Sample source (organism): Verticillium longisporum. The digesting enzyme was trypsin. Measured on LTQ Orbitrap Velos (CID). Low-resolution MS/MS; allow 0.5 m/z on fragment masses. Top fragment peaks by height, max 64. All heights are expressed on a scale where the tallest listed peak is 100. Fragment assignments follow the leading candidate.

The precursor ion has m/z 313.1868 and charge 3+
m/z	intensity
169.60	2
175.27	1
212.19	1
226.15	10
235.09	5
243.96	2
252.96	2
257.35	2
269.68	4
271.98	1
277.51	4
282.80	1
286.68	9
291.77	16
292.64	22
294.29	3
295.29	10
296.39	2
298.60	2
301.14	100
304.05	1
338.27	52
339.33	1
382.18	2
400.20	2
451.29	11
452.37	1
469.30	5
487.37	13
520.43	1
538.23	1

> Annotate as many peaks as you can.
169.60 y2²⁺
226.15 y3²⁺
269.68 y4²⁺
291.77 b6-H2O²⁺
301.14 b6²⁺
338.27 y2
400.20 b4
451.29 y3
452.37 y3 iso1
469.30 b5-H2O
487.37 b5

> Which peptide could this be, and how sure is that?
KGLTSLYR (99%)

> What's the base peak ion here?
Assignment for m/z 301.14: b6²⁺, i.e. the first 6 residues (KGLTSL), charge 2+.

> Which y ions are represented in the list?
y2, y3 and y4.

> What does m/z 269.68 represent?
The peak at m/z 269.68 is the ion y4²⁺, which here means the last 4 residues (SLYR), charge 2+.

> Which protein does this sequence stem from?
Nuclear transport factor 2 (BN1708_010848, A0A0G4MUG4), residues 26 to 33.